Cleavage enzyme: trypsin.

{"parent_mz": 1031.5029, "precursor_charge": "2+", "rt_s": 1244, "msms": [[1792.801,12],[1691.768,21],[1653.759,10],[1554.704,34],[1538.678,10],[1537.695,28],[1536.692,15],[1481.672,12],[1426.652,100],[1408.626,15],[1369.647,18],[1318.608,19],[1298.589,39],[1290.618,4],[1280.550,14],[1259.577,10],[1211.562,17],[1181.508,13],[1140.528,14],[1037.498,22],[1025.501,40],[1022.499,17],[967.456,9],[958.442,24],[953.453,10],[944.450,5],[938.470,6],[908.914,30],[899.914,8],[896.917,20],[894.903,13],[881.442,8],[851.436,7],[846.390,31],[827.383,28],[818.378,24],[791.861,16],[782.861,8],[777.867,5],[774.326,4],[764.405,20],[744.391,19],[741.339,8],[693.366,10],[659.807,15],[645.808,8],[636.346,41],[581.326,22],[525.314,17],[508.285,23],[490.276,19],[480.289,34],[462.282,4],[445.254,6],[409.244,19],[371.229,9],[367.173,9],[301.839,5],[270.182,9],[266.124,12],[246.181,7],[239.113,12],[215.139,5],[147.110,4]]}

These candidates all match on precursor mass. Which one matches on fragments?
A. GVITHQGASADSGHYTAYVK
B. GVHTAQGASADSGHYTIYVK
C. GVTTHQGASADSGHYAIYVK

Chosen: A (GVITHQGASADSGHYTAYVK). b and y ions matched in the spectrum: 36 for A, 7 for B and 7 for C.

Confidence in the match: 0.99
Fragment assignments:
y14	1426.652
b6	636.346
y9	1025.501
y12	1298.589
y15	1554.704
a5	480.289
y16 2+	846.390
b18 2+	908.914
b17 2+	827.383
y15-NH3	1537.695
b19 2+	958.442
b17-H2O 2+	818.378
b5	508.285
b11	1037.498
y5	581.326
y16	1691.768
b8	764.405
y17 2+	896.917
y6	744.391
y3	409.244
b14	1318.608
b5-H2O	490.276
y13	1369.647
p-H2O 2+	1022.499
y11	1211.562
b16 2+	791.861
y15-H2O	1536.692
b14 2+	659.807
y10	1140.528
internal TH	239.113
internal HQ	266.124
b15	1481.672
y17	1792.801
b17	1653.759
y18 2+	953.453
b7	693.366
b3	270.182
internal THQ	367.173
b4	371.229
b18-H2O 2+	899.914
y7	881.442
b16-H2O 2+	782.861
b15 2+	741.339
y2	246.181
b9	851.436
y8	938.470
y15 2+	777.867
internal IT	215.139
y18-H2O 2+	944.450
a14	1290.618